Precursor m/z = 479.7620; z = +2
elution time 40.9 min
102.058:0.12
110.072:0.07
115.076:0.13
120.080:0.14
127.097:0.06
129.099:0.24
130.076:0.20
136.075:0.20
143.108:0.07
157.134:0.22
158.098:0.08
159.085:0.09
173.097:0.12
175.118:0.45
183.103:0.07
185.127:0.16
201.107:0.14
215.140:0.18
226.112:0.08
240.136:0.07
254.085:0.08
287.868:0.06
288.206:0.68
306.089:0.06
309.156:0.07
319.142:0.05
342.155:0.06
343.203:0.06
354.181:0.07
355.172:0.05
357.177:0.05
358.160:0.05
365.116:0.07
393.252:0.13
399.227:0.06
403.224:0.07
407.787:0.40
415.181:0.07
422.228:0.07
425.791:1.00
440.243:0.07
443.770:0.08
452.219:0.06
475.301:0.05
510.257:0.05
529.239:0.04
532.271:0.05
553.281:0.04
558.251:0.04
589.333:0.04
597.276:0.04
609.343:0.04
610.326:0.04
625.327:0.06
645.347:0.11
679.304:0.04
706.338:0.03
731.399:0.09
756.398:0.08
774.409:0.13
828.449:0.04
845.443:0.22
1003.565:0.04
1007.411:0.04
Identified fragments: 288.21 = y2, 175.12 = y1, 157.13 = a2, 845.44 = y7, 185.13 = b2, 774.41 = y6, 645.35 = y5, 756.40 = y6-H2O, 403.22 = y3, 358.16 = internal LED, 532.27 = y4
Likeliest peptide: IAELEDIR
Match probability: 99%
Modified residues: none
Elemental formula: C41H71N11O15
Calculated mass: 957.5131 Da
Share of listed intensity explained: 29%
Backbone bonds with an ion: 7 of 7
Species: Corynebacterium glutamicum
Measured neutral mass: 957.509 Da

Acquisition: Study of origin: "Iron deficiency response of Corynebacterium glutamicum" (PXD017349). The material is from Corynebacterium glutamicum ATCC 13032. Sample conditions: strain: ATCC 13032; genotype: wild type; material: cells; medium: glucose minimal medium; time: late exponential phase; treatment: regular iron; dose: 36 µM iron. The digesting enzyme was trypsin. Measurements were performed with TripleTOF 6600 as the instrument.